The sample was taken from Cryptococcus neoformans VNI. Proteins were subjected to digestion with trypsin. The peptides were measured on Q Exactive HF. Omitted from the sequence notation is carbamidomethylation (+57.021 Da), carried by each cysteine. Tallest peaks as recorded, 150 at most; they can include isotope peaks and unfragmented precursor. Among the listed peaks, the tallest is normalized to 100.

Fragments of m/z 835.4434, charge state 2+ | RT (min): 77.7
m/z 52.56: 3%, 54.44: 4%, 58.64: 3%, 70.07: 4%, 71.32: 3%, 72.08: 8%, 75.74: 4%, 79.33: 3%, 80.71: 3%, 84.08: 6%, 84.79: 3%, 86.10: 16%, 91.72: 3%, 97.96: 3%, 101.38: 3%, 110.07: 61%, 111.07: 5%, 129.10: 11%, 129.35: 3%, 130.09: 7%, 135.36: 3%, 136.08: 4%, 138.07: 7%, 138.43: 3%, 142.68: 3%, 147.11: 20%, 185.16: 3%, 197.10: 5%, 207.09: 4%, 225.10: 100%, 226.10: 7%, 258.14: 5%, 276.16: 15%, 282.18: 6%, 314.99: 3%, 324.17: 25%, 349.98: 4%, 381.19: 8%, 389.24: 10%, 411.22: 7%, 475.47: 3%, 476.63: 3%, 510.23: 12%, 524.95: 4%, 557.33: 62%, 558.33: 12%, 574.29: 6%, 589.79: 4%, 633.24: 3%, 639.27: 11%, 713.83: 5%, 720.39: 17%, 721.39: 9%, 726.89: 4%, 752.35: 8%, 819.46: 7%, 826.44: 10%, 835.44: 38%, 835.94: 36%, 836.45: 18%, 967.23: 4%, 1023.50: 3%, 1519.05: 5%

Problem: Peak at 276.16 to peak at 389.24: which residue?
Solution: The gap is 113.08, which matches leucine or isoleucine (L/I), residue mass 113.08.

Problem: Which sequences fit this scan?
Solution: HSVGEELVVYPALEK
Probability correct: 99%

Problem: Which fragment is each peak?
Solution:
m/z 70.07: immonium P
m/z 72.08: immonium V
m/z 84.08: immonium K-NH3
m/z 86.10: immonium L/I
m/z 110.07: immonium H
m/z 111.07: immonium H 13C
m/z 129.10: y1-H2O
m/z 130.09: y1-NH3
m/z 136.08: immonium Y
m/z 147.11: y1
m/z 197.10: a2
m/z 207.09: b2-H2O
m/z 225.10: b2
m/z 226.10: b2 13C
m/z 258.14: y2-H2O
m/z 276.16: y2
m/z 282.18: internal PAL
m/z 324.17: b3
m/z 381.19: b4
m/z 389.24: y3
m/z 411.22: internal PALE
m/z 510.23: b5
m/z 557.33: y5
m/z 558.33: y5 13C
m/z 639.27: b6
m/z 720.39: y6
m/z 721.39: y6 13C
m/z 752.35: b7
m/z 819.46: y7
m/z 826.44: prec-H2O++
m/z 835.44: prec++
m/z 835.94: prec++ 13C
m/z 836.45: prec++ 13C2